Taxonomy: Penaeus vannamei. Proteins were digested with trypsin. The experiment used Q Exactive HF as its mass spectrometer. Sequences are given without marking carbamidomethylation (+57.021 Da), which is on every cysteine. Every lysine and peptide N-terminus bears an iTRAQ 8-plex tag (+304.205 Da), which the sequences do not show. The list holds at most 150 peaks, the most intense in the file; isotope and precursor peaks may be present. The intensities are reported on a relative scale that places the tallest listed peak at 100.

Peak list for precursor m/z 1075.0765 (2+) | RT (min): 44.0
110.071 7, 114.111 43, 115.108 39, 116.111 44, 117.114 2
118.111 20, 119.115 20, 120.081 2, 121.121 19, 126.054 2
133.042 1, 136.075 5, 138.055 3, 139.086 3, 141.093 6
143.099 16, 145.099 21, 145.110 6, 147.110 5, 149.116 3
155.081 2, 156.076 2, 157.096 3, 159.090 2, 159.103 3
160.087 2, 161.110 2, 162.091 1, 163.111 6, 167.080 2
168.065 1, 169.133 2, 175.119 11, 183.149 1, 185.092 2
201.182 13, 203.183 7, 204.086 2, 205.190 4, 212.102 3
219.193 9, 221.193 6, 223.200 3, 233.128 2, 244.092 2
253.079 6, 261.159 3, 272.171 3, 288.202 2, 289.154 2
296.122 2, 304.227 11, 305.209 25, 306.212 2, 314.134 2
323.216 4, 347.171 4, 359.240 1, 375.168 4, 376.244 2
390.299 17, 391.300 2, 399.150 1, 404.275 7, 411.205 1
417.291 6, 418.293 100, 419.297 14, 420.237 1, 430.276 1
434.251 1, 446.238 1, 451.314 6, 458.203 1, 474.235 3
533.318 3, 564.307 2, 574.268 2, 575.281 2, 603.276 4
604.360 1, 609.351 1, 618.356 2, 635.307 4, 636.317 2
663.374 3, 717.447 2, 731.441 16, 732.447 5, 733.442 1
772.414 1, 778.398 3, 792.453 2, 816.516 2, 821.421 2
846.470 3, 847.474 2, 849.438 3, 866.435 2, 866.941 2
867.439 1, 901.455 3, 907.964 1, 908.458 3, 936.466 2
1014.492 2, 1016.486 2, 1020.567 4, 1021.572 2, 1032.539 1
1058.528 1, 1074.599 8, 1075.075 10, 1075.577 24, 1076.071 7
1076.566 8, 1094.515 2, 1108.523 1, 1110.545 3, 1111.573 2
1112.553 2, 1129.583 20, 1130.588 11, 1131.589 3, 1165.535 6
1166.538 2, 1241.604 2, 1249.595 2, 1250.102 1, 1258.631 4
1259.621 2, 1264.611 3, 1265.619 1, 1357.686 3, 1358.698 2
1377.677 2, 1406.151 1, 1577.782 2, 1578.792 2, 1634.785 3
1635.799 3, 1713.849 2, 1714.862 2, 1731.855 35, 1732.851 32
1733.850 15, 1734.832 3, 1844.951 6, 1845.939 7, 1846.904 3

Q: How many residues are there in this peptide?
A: Length: 18 residues.

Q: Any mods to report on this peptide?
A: No modification to report.

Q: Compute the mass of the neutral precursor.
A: Computed: 2148.138 Da. Method: (m/z − 1.00728) × 2.

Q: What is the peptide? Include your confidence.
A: LPGGYVEPGEDLSTAAIR
Est. probability: 99%

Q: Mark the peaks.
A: 418.293 b1, 116.111 reporter ion, 114.111 reporter ion, 115.108 reporter ion, 1731.855 y17, 1732.851 y17 iso1, 1129.583 y11, 119.115 reporter ion, 118.111 reporter ion, 121.121 reporter ion, 390.299 a1, 731.441 y7, 1733.850 y17 iso2, 419.297 b1 iso1, 1130.588 y11 iso1, 175.119 y1, 1075.075 prec++, 732.447 y7 iso1, 136.075 Y immonium, 375.168 int(PGGY), 603.276 int(PGGYVE), 1258.631 y12, 1020.567 b7, 846.470 y8, 474.235 int(PGGYV), 1131.589 y11 iso2, 1357.686 y13, 1634.785 y16, 1635.799 y16 iso1, 212.102 int(PGG), 1358.698 y13 iso1, 1112.553 y11-NH3, 288.202 y2, 391.300 a1 iso1, 1111.573 y11-H2O, 155.081 int(PG), 866.941 y17++ iso1, 1713.849 y17-H2O, 792.453 b5, 1714.862 y17-H2O iso1, 866.435 y17++, 847.474 y8 iso1, 1241.604 y12-NH3, 1021.572 b7 iso1, 1577.782 y15, 618.356 y6, 117.114 reporter ion, 1578.792 y15 iso1, 1032.539 y10, 430.276 y4, 399.150 int(PGED), 867.439 y17++ iso2, 359.240 y3